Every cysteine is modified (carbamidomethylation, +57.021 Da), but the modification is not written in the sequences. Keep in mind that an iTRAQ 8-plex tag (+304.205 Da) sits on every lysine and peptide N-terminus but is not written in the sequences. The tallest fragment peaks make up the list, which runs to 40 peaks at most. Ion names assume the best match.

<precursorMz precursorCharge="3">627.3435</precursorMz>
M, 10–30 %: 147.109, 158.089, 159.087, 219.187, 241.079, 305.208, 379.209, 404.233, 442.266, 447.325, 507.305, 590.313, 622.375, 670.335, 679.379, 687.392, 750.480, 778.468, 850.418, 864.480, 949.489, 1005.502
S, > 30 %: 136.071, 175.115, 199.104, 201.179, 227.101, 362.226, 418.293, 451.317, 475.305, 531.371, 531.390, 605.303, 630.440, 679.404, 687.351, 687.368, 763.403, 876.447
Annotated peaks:
- y1, 175.12
- y3, 379.21
- y5, 605.30
- y8, 876.45
- y9, 1005.50
- b1, 362.23
- b3, 622.38
- b4, 679.40
- b5, 778.47
- y1-NH3, 158.09
- a2, 447.33
- a5, 750.48
Sequence: GLFGVPELSAPEGFR
Match confidence: very strong, 99%
Molecular formula: C80[13C]7H134N21[15N]O24
Theoretical neutral mass: 1879.0147 Da
Error: -3.2 ppm
Matched intensity: 27%
Backbone bonds with an ion: 9 of 14
Protein match: Peptidase M3A/M3B catalytic domain-containing protein (MIPEP, A0ABI7YP33)
Organism: Felis catus
Precursor neutral mass: 1879.009 Da
Residues the ladder does not order: L2-F3, L8-A10, P11-E12, G13-F14

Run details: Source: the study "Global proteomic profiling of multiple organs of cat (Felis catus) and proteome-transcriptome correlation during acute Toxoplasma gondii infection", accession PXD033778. Sampled organism(s): Felis catus. Sample conditions: time: 7 days post-infection. The digestion used trypsin. The mass spectrometer was TripleTOF 5600.